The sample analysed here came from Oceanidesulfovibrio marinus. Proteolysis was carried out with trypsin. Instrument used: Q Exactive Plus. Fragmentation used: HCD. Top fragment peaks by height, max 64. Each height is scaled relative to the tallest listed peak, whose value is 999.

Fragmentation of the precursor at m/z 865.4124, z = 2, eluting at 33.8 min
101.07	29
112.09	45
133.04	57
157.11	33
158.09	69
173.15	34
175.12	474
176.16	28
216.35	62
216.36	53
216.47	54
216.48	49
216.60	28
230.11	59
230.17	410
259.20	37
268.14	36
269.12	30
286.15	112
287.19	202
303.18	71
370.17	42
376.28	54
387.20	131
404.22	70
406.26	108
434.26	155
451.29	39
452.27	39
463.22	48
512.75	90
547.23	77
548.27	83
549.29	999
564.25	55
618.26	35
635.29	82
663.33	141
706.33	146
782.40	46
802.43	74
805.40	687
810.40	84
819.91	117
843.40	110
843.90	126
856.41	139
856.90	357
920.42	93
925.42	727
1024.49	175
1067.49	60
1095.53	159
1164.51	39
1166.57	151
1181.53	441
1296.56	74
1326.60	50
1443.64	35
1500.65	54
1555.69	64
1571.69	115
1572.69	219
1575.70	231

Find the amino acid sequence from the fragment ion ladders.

At charge 2+, a precursor m/z of 865.4124 gives a neutral mass of 1728.810 Da.

y series, reading in from the C-terminus, initial value water plus a proton (19.018):
y1 175.12: +156.10 = R
y2 303.18: +128.06 = Q
y3 404.22: +101.04 = T
y4 564.25: +160.03 = C(+57.02)
y5 635.29: +71.04 = A
y6 706.33: +71.04 = A
y7 805.40: +99.07 = V
y8 920.42: +115.02 = D
y9 1067.49: +147.07 = F
y10 1181.53: +114.04 = N
y11 1296.56: +115.03 = D
y12 1443.64: +147.08 = F
MH+ - last y ion: 286.18 = G with the terminal +229.16

Take a proton (1.007) as the start and read the b series from the N-terminus:
b1 287.19: +286.18 = G with the terminal +229.16
b2 434.26: +147.07 = F
b3 549.29: +115.03 = D
b4 663.33: +114.04 = N
b5 810.40: +147.07 = F
b6 925.42: +115.02 = D
b7 1024.49: +99.07 = V
b8 1095.53: +71.04 = A
b9 1166.57: +71.04 = A
b10 1326.60: +160.03 = C(+57.02)
b12 1555.69: +229.09 = possibly Q + T (order not shown)
What is left from the last b ion to MH+ less water: 156.12 = R

The peptide assignment is (+229.16)-GFDNFDVAAC(+57.02)TQR, for which the calculated mass is 1728.809 Da.

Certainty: near certain, 99%
Marked peaks: 101.07 is Q immonium, 112.09 is R-NH3 immonium, 133.04 is C(cam) immonium, 157.11 is y1-H2O, 158.09 is y1-NH3, 175.12 is y1, 230.11 is internal TQ, 230.17 is tag ion, 259.20 is a1, 286.15 is y2-NH3, 287.19 is b1, 303.18 is y2, 387.20 is y3-NH3, 404.22 is y3, 406.26 is a2, 434.26 is b2, 547.23 is y4-NH3, 549.29 is b3, 564.25 is y4, 618.26 is y5-NH3, 635.29 is y5, 663.33 is b4, 706.33 is y6, 782.40 is a5, 805.40 is y7, 810.40 is b5, 856.41 is p-H2O^2, 856.90 is p-NH3^2, 920.42 is y8, 925.42 is b6, 1024.49 is b7, 1067.49 is y9, 1095.53 is b8, 1164.51 is y10-NH3, 1166.57 is b9, 1181.53 is y10, 1296.56 is y11, 1326.60 is b10, 1443.64 is y12, 1555.69 is b12